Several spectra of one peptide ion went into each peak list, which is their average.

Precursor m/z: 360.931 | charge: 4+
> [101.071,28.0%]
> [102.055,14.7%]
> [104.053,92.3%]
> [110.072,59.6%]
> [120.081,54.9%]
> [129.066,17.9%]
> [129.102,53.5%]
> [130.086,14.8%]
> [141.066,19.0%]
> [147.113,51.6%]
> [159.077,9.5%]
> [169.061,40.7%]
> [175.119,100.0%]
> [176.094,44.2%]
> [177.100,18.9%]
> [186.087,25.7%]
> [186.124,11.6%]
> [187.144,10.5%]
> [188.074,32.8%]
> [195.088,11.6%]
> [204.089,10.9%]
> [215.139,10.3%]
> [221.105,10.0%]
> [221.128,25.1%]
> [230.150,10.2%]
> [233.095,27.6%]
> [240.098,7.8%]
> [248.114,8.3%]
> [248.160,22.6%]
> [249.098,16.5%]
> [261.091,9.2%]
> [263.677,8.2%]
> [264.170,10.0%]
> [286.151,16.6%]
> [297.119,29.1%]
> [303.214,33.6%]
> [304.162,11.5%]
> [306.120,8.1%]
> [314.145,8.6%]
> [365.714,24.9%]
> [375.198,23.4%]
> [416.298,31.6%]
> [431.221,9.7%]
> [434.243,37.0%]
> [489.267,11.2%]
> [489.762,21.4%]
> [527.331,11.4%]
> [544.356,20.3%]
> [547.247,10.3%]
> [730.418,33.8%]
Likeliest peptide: MEGQQHGEQLKR
Reliability: 99%
Elemental formula: C58H97N21O20S
Monoisotopic mass: 1439.6939 Da
Intensity explained: 50%
Protein: Aromatic amino acid transport protein AroP (aroP, P15993)
Position in protein: 2-13
Fragment ions: imm Q = 101.071; imm E = 102.055; imm M = 104.053; imm H = 110.072; y1+ = 175.119; internal-GQ = 186.087; internal-HG = 195.088; a2+ = 233.095; b2+ = 261.091; y4-NH3++ = 264.170; y2+ = 303.214; internal-GQQ = 314.145; y6++ = 365.714; y3+ = 416.298; y7++ = 434.243; y8-H2O++ = 489.267; y8-NH3++ = 489.762; y4-NH3+ = 527.331; y4+ = 544.356; y6+ = 730.418

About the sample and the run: Source organism: Escherichia coli. Method used for fragmentation: HCD.